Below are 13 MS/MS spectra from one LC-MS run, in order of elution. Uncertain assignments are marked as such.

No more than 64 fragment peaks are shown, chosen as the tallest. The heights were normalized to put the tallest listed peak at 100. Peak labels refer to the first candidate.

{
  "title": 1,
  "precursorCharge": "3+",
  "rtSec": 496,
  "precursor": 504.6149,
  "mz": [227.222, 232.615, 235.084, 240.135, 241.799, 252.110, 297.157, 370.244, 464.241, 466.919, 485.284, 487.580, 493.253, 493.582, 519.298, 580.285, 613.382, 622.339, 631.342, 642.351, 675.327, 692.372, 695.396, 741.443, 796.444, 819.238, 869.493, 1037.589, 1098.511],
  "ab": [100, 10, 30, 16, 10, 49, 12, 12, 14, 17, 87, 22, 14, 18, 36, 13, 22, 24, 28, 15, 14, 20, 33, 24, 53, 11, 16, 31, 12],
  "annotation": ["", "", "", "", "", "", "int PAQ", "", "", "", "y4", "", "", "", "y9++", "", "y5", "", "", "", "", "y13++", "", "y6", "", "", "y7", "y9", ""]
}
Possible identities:
1. KTSGTPAQQKPVNR	probable, 90%
Theoretical neutral mass: 1510.8216 Da; Bonds covered: 6 of 13; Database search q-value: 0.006; Source protein: Tudor domain-containing protein 7A isoform X1 (tdrd7a, A0AC58I1E6); Species: Danio rerio

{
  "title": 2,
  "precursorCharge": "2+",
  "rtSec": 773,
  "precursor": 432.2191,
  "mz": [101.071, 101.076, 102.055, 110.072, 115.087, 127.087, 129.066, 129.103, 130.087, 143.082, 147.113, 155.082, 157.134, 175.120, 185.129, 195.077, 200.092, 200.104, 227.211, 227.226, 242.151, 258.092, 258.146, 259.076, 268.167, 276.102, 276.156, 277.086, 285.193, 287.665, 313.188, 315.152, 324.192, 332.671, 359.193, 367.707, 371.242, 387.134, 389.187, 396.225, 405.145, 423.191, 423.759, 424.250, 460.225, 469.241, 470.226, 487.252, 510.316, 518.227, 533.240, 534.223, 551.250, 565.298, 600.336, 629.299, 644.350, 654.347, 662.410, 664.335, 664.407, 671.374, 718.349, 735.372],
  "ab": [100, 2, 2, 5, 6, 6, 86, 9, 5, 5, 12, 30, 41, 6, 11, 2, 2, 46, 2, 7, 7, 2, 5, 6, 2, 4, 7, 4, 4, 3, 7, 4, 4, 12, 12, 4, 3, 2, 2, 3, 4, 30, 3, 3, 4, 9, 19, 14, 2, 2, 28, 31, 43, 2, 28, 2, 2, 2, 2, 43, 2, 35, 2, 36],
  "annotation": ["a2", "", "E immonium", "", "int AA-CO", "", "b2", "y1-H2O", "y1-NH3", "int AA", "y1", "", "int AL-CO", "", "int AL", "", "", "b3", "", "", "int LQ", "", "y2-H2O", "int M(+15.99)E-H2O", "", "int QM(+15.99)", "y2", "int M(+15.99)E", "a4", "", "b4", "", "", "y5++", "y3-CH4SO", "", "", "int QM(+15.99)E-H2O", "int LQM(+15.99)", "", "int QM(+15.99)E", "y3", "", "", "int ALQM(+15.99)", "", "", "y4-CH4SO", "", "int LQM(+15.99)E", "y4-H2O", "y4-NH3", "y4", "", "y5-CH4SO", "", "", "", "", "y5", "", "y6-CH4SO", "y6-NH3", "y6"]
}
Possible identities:
1. GAALQM(+15.99)EK	probable, 95%
Theoretical neutral mass: 862.4219 Da; Bonds covered: 6 of 7; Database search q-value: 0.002; Source protein: Myosin-11a isoform X1 (myh11a, A0A8M9QFE6); Species: Danio rerio

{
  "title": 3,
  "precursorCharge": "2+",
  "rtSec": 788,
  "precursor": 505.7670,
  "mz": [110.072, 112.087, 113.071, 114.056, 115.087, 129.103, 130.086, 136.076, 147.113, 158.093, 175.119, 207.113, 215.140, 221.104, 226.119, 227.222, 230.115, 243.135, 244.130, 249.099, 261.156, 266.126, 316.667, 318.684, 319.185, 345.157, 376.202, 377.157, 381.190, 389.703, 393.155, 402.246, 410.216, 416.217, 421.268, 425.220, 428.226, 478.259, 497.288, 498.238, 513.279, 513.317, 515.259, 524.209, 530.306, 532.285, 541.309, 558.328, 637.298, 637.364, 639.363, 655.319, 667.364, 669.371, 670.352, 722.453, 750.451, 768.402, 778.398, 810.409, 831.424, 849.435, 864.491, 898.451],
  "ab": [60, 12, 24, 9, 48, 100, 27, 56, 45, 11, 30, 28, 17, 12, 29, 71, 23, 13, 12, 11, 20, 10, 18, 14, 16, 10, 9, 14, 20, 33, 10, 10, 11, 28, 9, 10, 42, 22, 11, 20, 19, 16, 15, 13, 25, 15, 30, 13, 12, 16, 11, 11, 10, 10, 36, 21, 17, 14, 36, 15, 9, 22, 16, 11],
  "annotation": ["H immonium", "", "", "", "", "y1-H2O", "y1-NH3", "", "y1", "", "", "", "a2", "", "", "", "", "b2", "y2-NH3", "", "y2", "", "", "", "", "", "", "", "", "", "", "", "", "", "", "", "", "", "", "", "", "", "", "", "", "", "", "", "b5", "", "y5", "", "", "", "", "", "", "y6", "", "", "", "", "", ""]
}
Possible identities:
1. IEEHQLNK	likely, 80%

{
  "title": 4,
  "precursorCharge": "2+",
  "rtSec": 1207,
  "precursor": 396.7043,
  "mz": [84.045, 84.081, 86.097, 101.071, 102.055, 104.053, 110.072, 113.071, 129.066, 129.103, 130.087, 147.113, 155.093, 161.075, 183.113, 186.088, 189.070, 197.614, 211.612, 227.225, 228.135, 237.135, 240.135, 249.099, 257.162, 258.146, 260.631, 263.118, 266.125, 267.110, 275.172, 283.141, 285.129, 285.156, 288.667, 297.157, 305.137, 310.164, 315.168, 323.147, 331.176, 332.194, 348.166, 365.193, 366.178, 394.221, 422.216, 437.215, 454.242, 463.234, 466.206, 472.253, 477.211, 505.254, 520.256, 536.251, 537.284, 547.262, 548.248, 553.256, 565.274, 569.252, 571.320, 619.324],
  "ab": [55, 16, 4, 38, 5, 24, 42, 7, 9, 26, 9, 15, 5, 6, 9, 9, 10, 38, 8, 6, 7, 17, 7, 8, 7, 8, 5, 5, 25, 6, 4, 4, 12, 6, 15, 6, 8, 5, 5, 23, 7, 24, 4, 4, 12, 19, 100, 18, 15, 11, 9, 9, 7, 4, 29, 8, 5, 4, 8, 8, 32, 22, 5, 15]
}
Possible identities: not identified

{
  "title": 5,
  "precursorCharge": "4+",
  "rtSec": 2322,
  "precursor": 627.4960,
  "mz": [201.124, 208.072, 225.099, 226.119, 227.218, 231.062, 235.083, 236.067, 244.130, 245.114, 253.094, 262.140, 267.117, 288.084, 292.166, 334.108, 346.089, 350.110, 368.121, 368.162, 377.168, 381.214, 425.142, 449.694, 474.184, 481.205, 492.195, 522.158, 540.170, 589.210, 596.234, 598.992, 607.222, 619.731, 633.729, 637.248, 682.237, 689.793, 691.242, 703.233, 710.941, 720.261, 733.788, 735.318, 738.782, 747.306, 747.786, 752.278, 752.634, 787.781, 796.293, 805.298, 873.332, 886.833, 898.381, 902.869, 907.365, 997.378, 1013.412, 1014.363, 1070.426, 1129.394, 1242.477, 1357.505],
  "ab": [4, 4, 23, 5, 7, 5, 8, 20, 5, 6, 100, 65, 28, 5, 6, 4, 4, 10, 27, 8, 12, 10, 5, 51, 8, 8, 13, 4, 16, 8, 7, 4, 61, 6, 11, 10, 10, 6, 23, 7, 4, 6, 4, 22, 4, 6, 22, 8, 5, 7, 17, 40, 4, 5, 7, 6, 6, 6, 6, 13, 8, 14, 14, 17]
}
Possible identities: unknown

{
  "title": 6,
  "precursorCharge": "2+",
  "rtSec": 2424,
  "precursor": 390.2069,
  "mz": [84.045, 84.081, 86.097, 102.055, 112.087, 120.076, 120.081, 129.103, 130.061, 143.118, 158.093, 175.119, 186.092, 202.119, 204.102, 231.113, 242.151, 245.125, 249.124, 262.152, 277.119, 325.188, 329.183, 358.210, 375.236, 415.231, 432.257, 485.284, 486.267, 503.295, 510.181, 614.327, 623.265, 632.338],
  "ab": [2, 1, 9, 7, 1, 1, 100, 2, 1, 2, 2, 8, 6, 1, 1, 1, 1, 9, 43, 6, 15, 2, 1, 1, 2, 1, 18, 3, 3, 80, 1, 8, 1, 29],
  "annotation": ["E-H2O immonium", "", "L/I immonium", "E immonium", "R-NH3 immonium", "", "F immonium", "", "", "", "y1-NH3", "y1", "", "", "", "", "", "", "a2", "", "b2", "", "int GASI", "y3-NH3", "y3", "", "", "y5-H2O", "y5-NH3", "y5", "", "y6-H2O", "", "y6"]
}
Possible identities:
1. FEGASIR	possible, 55%

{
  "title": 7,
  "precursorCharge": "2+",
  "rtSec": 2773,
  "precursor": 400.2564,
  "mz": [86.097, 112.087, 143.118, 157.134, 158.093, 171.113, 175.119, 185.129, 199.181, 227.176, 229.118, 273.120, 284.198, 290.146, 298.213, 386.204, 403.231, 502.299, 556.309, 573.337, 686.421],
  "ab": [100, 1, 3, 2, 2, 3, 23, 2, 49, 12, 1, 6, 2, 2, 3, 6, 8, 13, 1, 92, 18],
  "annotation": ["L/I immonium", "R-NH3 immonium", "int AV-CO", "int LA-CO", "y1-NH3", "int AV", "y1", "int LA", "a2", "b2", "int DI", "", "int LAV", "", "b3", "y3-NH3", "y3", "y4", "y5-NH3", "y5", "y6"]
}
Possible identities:
1. ILAVDIR	possible, 60%
2. ILAVIDR	unlikely, 10%
3. LLIGLDR	unlikely, 10%

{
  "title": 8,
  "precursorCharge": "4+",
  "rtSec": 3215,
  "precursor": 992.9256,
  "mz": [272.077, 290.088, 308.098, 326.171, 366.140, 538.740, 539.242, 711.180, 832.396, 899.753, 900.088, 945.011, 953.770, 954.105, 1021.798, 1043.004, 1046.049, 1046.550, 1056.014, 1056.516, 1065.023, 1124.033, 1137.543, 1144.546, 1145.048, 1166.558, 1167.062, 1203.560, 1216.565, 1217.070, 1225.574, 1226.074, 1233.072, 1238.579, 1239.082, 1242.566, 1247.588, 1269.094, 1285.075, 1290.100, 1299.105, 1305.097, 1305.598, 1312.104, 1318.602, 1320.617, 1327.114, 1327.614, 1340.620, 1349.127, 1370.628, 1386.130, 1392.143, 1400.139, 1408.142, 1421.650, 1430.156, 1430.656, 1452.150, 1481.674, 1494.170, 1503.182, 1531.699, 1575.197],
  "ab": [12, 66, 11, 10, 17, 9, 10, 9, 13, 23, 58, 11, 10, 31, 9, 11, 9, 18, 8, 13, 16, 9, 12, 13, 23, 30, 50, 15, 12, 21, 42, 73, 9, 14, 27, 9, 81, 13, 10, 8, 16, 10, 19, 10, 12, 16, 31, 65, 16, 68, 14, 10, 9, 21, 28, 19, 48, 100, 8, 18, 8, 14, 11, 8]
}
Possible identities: no confident match

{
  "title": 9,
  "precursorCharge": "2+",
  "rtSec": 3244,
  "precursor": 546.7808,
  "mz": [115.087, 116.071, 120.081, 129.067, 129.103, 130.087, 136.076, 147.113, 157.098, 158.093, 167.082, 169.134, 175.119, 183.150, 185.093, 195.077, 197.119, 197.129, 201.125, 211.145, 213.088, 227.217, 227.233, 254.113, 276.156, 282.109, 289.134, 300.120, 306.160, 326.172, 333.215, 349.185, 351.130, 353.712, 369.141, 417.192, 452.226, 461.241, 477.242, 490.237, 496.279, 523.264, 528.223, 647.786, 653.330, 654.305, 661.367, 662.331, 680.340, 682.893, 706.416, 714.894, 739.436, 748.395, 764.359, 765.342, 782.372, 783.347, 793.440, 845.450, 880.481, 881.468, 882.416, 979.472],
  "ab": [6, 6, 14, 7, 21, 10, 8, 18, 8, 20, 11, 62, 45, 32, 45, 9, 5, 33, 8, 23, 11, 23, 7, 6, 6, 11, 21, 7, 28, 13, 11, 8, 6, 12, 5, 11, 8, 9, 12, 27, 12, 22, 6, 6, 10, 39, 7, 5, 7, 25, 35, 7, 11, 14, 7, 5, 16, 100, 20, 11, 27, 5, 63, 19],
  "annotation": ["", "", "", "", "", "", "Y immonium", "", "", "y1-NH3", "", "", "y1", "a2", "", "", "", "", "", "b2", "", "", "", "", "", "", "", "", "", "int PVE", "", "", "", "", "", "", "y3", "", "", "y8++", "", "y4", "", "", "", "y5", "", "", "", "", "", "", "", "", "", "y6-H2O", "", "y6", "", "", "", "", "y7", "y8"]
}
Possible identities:
1. LPVEMAYNR	confident, 99%
Theoretical neutral mass: 1091.5434 Da; Bonds covered: 7 of 8; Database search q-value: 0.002; Source protein: Plectin isoform X1 (plecb, A0A8M9PDC8); Species: Danio rerio

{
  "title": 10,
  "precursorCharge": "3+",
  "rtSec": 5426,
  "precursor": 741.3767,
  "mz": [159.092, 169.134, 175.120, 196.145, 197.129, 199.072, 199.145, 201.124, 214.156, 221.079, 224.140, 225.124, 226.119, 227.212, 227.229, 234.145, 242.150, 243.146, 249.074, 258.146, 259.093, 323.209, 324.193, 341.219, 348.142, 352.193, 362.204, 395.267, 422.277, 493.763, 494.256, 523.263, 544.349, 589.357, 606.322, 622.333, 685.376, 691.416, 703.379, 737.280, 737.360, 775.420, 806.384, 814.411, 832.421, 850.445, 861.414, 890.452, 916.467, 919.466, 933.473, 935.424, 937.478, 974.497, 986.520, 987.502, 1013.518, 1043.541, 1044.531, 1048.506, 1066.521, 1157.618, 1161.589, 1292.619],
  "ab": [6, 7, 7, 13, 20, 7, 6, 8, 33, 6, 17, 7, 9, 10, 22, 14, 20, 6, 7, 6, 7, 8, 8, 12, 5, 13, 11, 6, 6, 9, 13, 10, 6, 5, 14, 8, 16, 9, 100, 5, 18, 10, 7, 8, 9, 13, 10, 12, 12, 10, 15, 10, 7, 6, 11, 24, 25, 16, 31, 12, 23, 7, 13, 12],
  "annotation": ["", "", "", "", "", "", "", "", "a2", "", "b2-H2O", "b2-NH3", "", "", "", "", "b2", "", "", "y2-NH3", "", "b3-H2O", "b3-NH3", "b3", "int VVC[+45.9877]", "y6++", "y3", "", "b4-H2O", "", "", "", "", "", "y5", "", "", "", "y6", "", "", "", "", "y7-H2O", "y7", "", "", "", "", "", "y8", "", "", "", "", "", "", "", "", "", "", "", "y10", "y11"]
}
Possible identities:
1. QLVVC[+45.9877]VNKMDLTEPPFSQK	probable, 90%
Source protein: Elongation factor 1-alpha (eef1a1l3, Q7ZWA1); Species: Danio rerio

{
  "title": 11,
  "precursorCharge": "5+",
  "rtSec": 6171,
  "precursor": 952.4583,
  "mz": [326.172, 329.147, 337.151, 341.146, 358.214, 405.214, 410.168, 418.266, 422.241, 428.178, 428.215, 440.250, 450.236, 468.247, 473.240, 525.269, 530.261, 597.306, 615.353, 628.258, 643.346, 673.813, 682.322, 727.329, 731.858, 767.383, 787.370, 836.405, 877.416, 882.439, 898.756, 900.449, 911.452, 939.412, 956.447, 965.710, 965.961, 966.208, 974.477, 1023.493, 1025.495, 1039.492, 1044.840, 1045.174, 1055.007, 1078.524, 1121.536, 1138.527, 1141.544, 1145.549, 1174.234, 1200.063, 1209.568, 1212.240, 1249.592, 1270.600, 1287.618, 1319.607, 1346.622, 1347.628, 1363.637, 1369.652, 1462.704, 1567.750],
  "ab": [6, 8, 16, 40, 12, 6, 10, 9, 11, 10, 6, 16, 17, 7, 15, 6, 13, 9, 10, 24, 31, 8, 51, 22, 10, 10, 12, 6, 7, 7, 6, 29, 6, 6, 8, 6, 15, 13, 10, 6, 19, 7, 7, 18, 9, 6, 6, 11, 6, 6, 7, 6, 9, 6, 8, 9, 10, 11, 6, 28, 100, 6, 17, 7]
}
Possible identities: no reliable match

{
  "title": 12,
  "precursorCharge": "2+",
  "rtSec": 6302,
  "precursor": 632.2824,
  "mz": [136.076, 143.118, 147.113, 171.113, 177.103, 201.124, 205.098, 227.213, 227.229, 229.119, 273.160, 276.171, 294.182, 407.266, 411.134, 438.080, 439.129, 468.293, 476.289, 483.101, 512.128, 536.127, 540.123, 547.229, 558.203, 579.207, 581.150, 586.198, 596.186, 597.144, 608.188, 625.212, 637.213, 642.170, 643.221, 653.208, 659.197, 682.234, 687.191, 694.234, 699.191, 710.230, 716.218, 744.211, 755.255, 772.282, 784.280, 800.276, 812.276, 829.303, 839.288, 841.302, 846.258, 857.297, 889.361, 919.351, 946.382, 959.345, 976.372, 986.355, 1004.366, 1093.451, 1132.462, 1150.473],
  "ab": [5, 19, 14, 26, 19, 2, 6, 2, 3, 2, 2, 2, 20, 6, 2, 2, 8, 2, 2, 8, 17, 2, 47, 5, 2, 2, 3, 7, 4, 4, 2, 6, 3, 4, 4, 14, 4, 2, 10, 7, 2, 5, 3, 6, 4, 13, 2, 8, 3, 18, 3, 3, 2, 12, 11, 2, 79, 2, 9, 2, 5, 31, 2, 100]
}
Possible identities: no peptide assigned

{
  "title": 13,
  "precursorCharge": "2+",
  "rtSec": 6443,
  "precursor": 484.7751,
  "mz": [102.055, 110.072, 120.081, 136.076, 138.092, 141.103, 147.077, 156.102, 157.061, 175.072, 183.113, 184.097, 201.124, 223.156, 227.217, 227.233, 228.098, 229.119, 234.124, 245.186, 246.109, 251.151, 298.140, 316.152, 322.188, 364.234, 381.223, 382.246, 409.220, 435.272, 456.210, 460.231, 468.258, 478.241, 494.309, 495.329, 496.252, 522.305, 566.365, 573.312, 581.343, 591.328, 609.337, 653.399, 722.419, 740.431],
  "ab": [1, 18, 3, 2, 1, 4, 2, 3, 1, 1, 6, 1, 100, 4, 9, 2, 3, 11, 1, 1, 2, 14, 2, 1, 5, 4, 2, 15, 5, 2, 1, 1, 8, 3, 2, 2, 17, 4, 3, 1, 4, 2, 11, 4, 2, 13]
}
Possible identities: no peptide assigned

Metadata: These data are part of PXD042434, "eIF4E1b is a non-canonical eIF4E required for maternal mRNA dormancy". The sample analysed here came from Danio rerio. Protease: trypsin. Fragmentation was done with HCD.